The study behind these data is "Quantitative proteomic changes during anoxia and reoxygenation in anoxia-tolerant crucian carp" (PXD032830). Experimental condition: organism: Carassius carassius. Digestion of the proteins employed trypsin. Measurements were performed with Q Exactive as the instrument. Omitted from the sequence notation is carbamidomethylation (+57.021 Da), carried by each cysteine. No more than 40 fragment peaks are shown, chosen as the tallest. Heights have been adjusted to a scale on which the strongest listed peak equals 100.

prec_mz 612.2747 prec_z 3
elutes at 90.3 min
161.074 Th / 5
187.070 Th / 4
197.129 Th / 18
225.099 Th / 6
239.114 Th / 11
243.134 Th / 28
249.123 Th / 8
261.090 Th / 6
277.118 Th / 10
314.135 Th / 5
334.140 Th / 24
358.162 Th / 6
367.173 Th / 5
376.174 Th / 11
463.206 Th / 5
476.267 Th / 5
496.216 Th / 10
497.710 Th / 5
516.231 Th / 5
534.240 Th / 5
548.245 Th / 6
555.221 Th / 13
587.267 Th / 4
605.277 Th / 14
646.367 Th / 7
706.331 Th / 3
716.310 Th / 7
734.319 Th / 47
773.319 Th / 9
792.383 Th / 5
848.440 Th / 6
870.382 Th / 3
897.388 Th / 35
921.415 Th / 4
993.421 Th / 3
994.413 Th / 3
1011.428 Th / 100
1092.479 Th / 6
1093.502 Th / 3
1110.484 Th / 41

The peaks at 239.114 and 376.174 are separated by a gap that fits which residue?
The observed gap, 137.060, agrees with the residue mass of histidine (H), 137.059.

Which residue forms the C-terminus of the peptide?
Leucine or isoleucine (L/I).

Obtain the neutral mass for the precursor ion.
From (m/z − 1.00728) × 3 we get 1833.802 Da.

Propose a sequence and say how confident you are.
THHSAAEYNVFEGMEL [secure]

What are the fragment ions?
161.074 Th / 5 ?
187.070 Th / 4 int EG
197.129 Th / 18 ?
225.099 Th / 6 int HS
239.114 Th / 11 b2
243.134 Th / 28 y2-H2O
249.123 Th / 8 int FE-CO
261.090 Th / 6 int ME
277.118 Th / 10 int FE
314.135 Th / 5 ?
334.140 Th / 24 int FEG
358.162 Th / 6 b3-H2O
367.173 Th / 5 int HSAA
376.174 Th / 11 b3
463.206 Th / 5 b4
476.267 Th / 5 ?
496.216 Th / 10 ?
497.710 Th / 5 b9-NH3++
516.231 Th / 5 b5-H2O
534.240 Th / 5 b5
548.245 Th / 6 ?
555.221 Th / 13 ?
587.267 Th / 4 b6-H2O
605.277 Th / 14 b6
646.367 Th / 7 ?
706.331 Th / 3 a7
716.310 Th / 7 b7-H2O
734.319 Th / 47 b7
773.319 Th / 9 ?
792.383 Th / 5 ?
848.440 Th / 6 ?
870.382 Th / 3 ?
897.388 Th / 35 b8
921.415 Th / 4 y8-NH3
993.421 Th / 3 b9-H2O
994.413 Th / 3 b9-NH3
1011.428 Th / 100 b9
1092.479 Th / 6 b10-H2O
1093.502 Th / 3 ?
1110.484 Th / 41 b10

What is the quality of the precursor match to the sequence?
Theoretical m/z = 612.2737, thus error = +1.7 ppm.

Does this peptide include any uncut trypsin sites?
None present.